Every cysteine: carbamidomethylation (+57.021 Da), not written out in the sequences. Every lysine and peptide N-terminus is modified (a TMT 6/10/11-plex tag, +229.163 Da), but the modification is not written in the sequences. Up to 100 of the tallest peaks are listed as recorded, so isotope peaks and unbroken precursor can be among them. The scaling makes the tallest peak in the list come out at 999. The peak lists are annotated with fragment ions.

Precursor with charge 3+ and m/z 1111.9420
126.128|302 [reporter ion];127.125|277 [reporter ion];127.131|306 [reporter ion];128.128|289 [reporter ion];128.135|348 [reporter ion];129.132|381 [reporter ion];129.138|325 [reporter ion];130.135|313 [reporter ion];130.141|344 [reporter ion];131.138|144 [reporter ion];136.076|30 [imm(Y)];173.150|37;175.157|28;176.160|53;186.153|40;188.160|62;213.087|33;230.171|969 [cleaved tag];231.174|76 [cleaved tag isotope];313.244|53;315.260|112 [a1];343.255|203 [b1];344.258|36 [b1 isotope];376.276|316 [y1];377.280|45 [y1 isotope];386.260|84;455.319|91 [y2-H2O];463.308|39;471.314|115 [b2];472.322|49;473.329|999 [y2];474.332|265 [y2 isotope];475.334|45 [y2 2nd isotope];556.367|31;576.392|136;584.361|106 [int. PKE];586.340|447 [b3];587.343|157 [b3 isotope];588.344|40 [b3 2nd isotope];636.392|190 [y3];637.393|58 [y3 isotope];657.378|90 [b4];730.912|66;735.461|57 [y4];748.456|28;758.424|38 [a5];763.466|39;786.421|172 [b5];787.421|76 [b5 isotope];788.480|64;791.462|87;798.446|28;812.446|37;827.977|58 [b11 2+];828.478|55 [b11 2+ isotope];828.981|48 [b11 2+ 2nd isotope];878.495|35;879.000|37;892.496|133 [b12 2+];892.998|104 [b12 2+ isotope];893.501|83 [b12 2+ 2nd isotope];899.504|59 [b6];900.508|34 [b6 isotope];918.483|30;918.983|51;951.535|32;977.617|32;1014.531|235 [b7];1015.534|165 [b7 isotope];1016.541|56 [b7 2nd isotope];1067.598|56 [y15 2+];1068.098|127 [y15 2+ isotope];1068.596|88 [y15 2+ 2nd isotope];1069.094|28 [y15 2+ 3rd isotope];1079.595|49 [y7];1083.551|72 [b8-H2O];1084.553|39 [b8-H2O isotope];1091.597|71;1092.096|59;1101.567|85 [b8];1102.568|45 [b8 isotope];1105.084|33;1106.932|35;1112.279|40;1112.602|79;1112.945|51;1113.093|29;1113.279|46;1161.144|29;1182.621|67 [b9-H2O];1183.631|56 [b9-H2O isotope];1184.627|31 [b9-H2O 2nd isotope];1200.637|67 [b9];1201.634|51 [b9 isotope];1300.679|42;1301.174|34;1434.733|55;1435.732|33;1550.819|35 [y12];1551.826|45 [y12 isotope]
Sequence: LQDAELDSVPKEPSSTVNTEVYPK
Confidence in the match: 99%
Intensity explained: 84%
Backbone bonds with an ion: 16 of 23
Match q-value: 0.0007
From protein: Synaptosomal-associated protein 29 (Snap29, Q9ERB0)
Location: 170-193
Protein's organism: Mus musculus

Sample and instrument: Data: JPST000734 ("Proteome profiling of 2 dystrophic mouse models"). Taxon: Mus musculus. Sample conditions: strain: C57BL/6 background; material: tibialis anterior muscle; health: mixed: healthy and Duchenne muscular dystrophy models; multiplexed genotypes: wild type, mdx, mdx52 (3 mice each); fraction: IEF fraction 29. Peptides were produced with trypsin as the protease. Data were collected with HCD fragmentation on Q Exactive.